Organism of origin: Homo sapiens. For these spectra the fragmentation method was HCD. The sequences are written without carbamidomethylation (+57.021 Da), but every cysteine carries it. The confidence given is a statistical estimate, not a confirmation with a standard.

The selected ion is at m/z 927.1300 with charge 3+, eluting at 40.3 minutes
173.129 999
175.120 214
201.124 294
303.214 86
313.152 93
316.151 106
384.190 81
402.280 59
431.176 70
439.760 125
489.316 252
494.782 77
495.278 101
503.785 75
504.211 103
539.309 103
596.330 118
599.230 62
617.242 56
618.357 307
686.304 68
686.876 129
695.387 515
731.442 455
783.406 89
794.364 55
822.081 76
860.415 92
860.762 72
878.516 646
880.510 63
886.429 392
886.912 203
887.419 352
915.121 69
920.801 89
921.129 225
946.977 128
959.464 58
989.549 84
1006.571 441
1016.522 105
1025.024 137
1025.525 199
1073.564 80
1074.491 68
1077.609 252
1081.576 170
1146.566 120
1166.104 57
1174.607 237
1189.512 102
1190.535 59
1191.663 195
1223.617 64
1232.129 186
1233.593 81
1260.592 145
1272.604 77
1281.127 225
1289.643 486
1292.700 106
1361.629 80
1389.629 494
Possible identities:
- SLDDGELRPYNEPTNAQFLESVKR as its M+1 isotope (90%)
Elemental formula: C120H188N34O42
Monoisotopic mass: 2777.3620 Da
Matched intensity: 90%
Bonds covered: 19 of 23
Protein: UBX domain-containing protein 2B (UBXN2B, Q14CS0)
Position in protein: 154-177
Species: Homo sapiens
Precursor neutral mass: 2778.368 Da (M+1 peak)
Order not shown by the fragments: S1-L2, G5-E6, P9-N11
Fragment annotation:
y1 175.12
y2 303.21
y3 402.28
y4 489.32
y5 618.36
y6 731.44
y7 878.52
y7^2 439.76
y8 1006.57
y8^2 503.79
y9 1077.61
y9^2 539.31
y10 1191.66
y10^2 596.33
y11 1292.70
y12^2 695.39
y16^2 946.98
y17^2 1025.02
y18^2 1081.58
y20^2 1174.61
y21^2 1232.13
y22^2 1289.64
b2 201.12
b3 316.15
b4 431.18
b6 617.24
b8 886.43
b11 1260.59
b12 1389.63
b14^2 794.36
b16^2 886.91
y8-NH3 989.55
y8-H2O^2 494.78
y8-NH3^2 495.28
y12-NH3^2 686.88
y17-NH3^2 1016.52
y20-NH3^2 1166.10
y21-NH3^2 1223.62
y22-NH3^2 1281.13
b6-H2O 599.23
a2 173.13
a12 1361.63
p-H2O^3 920.80
p-NH3^3 921.13
int. PTN 313.15
int. PTNA 384.19
int. PYNE 504.21
b16^2 M+1 887.42
y17^2 M+1 1025.53